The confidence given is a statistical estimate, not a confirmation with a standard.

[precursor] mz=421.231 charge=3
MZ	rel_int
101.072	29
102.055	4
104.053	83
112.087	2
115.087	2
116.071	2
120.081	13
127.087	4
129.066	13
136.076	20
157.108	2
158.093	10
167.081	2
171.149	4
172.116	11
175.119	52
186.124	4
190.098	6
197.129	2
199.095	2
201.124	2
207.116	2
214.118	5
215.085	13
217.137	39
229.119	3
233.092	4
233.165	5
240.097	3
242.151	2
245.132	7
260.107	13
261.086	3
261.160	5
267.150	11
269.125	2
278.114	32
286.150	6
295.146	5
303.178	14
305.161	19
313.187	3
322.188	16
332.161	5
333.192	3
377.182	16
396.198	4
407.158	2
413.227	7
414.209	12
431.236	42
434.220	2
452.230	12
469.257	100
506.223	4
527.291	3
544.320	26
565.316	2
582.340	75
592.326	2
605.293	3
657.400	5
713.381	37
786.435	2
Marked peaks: 175.119 = y1 +R, 303.178 = y2 +Q, 431.236 = y3 +Q, 544.320 = y4 +L, 657.400 = y5 +I, 278.114 = b2 +YN, 377.182 = b3 +V, 605.293 = b5 +VE, 157.108 = y1-H2O, 158.093 = y1-NH3, 286.150 = y2-NH3, 413.227 = y3-H2O, 414.209 = y3-NH3, 527.291 = y4-NH3, 261.086 = b2-NH3, 313.187 = int. NVV, 101.072 = imm Q, 102.055 = imm E, 112.087 = imm R-NH3, 136.076 = imm Y
Peptide candidates:
#1 YNVVEILQQR, 0.90
Mods: none; Chemical formula: C56H92N16O17; Share of listed intensity explained: 35%; Bonds covered: 7 of 9; Protein: Plasma membrane ATPase (pma-1, P07038); Measured neutral mass: 1260.671 Da

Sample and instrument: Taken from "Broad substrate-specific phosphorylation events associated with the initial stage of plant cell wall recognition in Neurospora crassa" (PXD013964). The sample was sourced from Neurospora crassa. Sample conditions: strain: FGSC 2489; genotype: wild type; medium: Vogel's salts, pre-grown on 2% sucrose; treatment: D-galacturonic acid + L-rhamnose; dose: 1 mM each; time: 2 minute. The protein sample was treated with trypsin for digestion. The instrument in this experiment was Q Exactive.